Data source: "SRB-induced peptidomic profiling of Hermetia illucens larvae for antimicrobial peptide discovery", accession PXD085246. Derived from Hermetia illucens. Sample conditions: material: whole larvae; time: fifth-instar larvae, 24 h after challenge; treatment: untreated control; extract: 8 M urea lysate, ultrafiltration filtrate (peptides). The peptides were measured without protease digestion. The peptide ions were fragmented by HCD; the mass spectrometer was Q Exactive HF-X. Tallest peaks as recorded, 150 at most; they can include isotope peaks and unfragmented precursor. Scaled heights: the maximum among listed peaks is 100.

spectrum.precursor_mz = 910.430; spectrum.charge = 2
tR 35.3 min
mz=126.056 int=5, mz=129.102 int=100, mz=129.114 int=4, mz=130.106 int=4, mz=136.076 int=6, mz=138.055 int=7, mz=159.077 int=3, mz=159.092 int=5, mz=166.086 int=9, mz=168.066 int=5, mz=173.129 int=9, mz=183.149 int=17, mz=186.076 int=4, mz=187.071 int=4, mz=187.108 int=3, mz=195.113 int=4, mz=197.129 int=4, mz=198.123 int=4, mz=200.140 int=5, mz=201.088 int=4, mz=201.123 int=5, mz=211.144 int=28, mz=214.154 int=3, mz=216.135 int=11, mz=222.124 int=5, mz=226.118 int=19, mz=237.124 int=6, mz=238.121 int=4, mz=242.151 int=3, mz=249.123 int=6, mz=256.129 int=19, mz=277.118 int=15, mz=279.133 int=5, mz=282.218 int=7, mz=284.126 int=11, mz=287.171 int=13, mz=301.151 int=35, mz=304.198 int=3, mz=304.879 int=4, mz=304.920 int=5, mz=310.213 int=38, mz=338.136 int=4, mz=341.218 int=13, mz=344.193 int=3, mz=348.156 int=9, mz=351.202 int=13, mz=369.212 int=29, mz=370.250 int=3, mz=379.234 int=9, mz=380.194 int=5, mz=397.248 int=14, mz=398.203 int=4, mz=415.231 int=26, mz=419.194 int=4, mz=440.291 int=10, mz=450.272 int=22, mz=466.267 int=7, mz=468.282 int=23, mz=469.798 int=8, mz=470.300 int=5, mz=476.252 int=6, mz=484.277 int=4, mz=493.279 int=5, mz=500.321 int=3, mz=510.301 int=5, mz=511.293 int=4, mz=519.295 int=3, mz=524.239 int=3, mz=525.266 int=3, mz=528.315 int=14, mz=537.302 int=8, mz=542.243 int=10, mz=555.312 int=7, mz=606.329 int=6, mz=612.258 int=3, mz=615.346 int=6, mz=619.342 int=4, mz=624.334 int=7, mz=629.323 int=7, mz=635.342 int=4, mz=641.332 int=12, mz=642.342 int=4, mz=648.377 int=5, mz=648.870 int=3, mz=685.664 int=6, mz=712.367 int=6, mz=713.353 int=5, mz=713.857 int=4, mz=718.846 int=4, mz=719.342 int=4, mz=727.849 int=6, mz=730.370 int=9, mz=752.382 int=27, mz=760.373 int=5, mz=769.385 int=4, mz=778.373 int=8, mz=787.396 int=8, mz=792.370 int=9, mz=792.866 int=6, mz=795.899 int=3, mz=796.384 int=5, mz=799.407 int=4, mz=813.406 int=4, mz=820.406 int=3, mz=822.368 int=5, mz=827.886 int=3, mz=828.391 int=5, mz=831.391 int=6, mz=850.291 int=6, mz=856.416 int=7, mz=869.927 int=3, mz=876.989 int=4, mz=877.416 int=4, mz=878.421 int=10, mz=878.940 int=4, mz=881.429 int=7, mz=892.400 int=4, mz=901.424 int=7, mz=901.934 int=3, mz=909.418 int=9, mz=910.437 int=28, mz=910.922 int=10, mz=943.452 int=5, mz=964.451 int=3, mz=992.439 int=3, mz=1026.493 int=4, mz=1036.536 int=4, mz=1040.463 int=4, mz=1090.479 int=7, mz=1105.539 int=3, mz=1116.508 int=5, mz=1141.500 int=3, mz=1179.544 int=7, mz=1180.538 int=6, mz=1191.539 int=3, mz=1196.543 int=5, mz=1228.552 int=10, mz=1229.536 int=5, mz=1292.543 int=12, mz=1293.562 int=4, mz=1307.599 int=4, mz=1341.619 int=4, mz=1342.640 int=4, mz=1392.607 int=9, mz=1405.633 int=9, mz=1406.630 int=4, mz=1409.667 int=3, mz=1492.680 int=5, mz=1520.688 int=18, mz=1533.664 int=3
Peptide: ASKQLSDM[+15.9949]SGSAKFEAF - secure
Modifications: oxidation on M8
Calculated mass: 1818.8458 Da
Matched intensity: 23%
Backbone bonds with an ion: 14 of 16
Organism: Hermetia illucens
Precursor neutral mass: 1818.845 Da
Stretches of unproven order: A1-S2, K13-F14
Marked peaks:
- b4, 415.231
- b5, 528.315
- b3, 287.171
- y12, 1292.543
- y5, 641.332
- y12-CH4SO, 1228.552
- y1, 166.086
- b7, 730.370
- y3-H2O, 348.156
- y13, 1405.633
- b15++, 792.370
- b12, 1179.544
- y8, 856.416
- y10, 1090.479
- parent-H2O++, 901.424
- y15++, 831.391
- y2, 237.124
- b15++ isotope, 792.866
- internal AKFE, 476.252
- b6, 615.346
- b14++, 727.849
- b12 isotope, 1180.538
- y6, 712.367
- b5-H2O, 510.301
- b16++ isotope, 828.391
- y9, 943.452
- b7-NH3, 713.353
- y10-CH4SO, 1026.493
- y13 isotope, 1406.630
- b8-CH4SO, 813.406
- y7, 799.407
- b5-NH3, 511.293
- b14-NH3++, 719.342
- b14-H2O++, 718.846
- b8, 877.416
- b4-NH3, 398.203
- b16++, 827.886
- a5, 500.321
- b9, 964.451
- internal SKQ, 344.193
- b2, 159.077